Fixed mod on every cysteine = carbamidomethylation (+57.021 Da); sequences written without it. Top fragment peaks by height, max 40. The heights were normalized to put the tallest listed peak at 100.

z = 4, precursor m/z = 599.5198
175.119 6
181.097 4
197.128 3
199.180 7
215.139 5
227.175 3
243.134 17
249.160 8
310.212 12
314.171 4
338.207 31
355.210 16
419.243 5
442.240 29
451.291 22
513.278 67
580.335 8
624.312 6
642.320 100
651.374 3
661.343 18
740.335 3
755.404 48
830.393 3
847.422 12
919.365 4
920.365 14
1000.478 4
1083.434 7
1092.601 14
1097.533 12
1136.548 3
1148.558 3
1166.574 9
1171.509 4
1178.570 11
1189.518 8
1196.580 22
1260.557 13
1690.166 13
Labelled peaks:
* 175.119 = y1
* 419.243 = y3
* 661.343 = y5
* 847.422 = y6
* 1189.518 = b9
* 1260.557 = b10
* 830.393 = y6-NH3
* 1171.509 = b9-H2O
Best candidate: KVCYHWNSNACQWNQMIR (strong, 90%)
Modifications: only the fixed ones
Molecular formula: C103H151N33O28S3
Theoretical neutral mass: 2394.0568 Da
Precursor mass error: -2.8 ppm
Cleavages seen: 6 of 17
Species: Nematostella vectensis
Precursor neutral mass: 2394.050 Da

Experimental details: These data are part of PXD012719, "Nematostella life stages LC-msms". Sampled organism(s): Nematostella vectensis. The protease here was trypsin. The spectra were recorded on Q Exactive. Charge deconvolution was applied to those fragments whose charge was readable.